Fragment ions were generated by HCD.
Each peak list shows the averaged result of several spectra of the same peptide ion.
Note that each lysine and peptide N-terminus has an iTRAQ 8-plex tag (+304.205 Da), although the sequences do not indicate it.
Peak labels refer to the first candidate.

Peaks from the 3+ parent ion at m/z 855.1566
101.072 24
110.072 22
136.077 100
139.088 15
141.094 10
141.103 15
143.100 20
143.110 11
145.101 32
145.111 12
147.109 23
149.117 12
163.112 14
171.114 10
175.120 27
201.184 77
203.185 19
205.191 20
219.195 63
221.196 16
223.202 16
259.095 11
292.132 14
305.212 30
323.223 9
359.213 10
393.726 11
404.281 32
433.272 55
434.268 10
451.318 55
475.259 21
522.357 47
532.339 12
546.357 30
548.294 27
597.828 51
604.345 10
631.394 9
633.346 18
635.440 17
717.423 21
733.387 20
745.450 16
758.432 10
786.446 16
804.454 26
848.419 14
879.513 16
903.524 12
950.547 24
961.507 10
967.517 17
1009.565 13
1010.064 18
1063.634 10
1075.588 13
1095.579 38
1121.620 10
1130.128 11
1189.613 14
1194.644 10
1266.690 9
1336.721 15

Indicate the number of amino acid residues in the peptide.
18 residues.

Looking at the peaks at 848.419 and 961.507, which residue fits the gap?
It works out to 113.088, which fits leucine or isoleucine (L/I) (residue mass 113.084).

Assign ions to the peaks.
175.120 (y1 +R), 604.345 (y6), 733.387 (y7 +E), 848.419 (y8 +D), 961.507 (y9 +I), 1189.613 (y11 +DL), 903.524 (y14^2+ +KAI), 1009.565 (y16^2+ +PD), 433.272 (b1 +Q), 546.357 (b2 +L), 758.432 (b4 +PD), 631.394 (b6^2+ +KA), 745.450 (b8^2+ +ID), 1130.128 (b16-NH3^2+), 101.072 (Imm-Q), 305.212 (intact tag), 434.268 (b1 13C), 1010.064 (y16^2+ 13C)

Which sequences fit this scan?
QLPDKAIDLIDEAASSIR
Chance of being right: 99%

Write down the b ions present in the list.
b1, b2, b4, b6 and b8.

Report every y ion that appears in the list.
y1, y6, y7, y8, y9, y11, y14 and y16.

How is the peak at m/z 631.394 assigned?
m/z 631.394 is labelled b6^2+, which refers to the first 6 residues (QLPDKA), charge 2+.